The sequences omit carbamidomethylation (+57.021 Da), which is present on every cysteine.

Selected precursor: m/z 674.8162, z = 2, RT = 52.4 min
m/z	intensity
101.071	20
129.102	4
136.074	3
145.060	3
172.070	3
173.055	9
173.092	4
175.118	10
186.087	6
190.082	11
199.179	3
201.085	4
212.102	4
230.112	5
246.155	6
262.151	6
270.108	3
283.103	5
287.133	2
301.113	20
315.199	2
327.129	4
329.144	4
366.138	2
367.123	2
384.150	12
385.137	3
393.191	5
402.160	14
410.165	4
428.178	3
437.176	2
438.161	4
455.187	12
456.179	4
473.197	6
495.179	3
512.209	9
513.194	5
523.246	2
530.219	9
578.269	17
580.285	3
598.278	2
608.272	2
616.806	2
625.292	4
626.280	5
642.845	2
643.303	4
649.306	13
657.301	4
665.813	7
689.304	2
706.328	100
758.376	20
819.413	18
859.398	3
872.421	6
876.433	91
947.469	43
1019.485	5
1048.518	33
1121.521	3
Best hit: DGQTAGIGAGQMSR (99%)
Modifications: none | Molecular formula: C52H89N19O21S | Theoretical neutral mass: 1347.6201 Da | Matched intensity: 80% | Stretches of unproven order: D1-G2, G10-Q11
Ion assignments:
mz,ion
101.071,imm Q
145.060,a2+
173.055,b2+
173.092,int TA
175.118,y1+
186.087,int GQ
212.102,int QT-H2O
230.112,int QT
262.151,y2+
283.103,b3-H2O+
287.133,int GQT
301.113,b3+
384.150,b4-H2O+
385.137,b4-NH3+
393.191,y3+
402.160,b4+
455.187,b5-H2O+
473.197,b5+
512.209,b6-H2O+
513.194,b6-NH3+
530.219,b6+
578.269,y5+
625.292,b7-H2O+
626.280,b7-NH3+
643.303,b7+
649.306,y6+
665.813,parent-H2O++
689.304,y7-NH3+
706.328,y7+
819.413,y8+
859.398,y9-NH3+
876.433,y9+
947.469,y10+
1048.518,y11+

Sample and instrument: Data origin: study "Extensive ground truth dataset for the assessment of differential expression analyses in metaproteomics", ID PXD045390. FASP (pure cultures, matrix 1) or S-Trap (matrices 2, 3) lysis and tryptic digestion, C18 desalting; peptides mixed at defined ratios; 1 µg on 75 cm C18 nanoLC, 140 min gradient, Orbitrap Exploris 480 DDA top15. The protease used was trypsin. Fragmentation was carried out by HCD, with Orbitrap Exploris 480 as the instrument.